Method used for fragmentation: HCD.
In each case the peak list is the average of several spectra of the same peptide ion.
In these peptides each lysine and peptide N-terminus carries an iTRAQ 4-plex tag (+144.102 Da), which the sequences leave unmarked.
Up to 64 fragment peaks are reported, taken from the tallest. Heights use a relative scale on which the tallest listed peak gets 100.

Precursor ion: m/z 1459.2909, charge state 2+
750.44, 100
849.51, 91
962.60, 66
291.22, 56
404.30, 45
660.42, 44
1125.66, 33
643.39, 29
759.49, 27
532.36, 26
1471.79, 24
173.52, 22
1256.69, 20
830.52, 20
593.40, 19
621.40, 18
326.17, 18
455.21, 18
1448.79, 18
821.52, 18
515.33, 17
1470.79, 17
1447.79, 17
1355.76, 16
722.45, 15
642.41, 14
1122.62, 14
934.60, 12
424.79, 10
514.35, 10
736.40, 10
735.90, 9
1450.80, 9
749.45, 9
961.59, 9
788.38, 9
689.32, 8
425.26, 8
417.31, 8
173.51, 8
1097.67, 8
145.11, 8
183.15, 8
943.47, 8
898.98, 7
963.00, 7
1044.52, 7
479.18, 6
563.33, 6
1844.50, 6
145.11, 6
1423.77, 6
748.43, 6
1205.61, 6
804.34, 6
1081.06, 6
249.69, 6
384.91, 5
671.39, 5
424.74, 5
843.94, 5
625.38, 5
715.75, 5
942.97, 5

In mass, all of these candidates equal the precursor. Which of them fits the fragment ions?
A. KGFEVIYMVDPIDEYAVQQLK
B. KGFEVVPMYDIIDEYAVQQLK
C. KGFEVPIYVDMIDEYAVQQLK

A, peptide KGFEVIYMVDPIDEYAVQQLK.

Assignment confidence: very strong
Interpreted peaks: y1 at 291.22; y2 at 404.30; y3 at 532.36; y4 at 660.42; y5 at 759.49; y6 at 830.52; y8 at 1122.62; y11 at 1447.79; b1 at 417.31; b3 at 621.40; b4 at 750.44; b5 at 849.51; b6 at 962.60; b7 at 1125.66; b8 at 1256.69; b9 at 1355.76; b10 at 1470.79; b10 2+ at 735.90; b14 2+ at 963.00; y3-H2O at 514.35; y3-NH3 at 515.33; y4-H2O at 642.41; y4-NH3 at 643.39; a3 at 593.40; a4 at 722.45; a5 at 821.52; a6 at 934.60; a7 at 1097.67; parent-NH3 2+ at 1450.80; int. DPI at 326.17; int. PIDE at 455.21; int. DEYA at 479.18; int. PIDEYA at 689.32; cleaved tag at 145.11; b10 2+ isotope at 736.40; y11 isotope at 1448.79; b10 isotope at 1471.79